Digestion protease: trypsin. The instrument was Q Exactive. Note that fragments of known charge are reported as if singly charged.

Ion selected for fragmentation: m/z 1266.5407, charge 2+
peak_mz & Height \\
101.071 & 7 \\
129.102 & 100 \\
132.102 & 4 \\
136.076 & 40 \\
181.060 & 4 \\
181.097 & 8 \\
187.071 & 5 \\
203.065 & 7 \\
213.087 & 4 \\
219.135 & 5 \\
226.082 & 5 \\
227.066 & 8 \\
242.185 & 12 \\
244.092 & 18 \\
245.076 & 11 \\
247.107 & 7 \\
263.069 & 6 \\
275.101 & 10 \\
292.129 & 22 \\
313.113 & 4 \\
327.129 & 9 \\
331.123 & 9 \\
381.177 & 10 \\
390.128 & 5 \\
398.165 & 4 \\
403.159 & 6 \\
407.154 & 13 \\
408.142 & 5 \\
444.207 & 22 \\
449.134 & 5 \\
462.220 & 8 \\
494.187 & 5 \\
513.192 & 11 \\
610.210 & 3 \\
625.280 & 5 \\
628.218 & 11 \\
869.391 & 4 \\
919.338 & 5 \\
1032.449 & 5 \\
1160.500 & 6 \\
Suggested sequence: IKPDNADDYQGLM[Oxidation]DADEYQDSI (prob. 0.90)
Chemical formula: C106H158N26O44S
Calculated mass: 2531.0646 Da
Mass error: +0.9 ppm
Bond coverage: 8 of 21
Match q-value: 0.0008
Order taken from the database: I1-K2, P3-D8, G11-E17, Q19-D20
Identified fragments:
imm(Q)	101.07
y1	132.10
imm(Y)	136.08
y2	219.14
b2	242.19
int. QDS-H2O	313.11
int. PDN	327.13
int. QDS	331.12
int. PDNA	398.17
int. DYQ	407.15
y4-H2O	444.21
int. M[Oxidation]DAD	449.13
y4	462.22
int. YQDS	494.19
int. PDNAD	513.19
y5	625.28
int. PDNADD	628.22
b8	869.39
b9	1032.45
b10	1160.50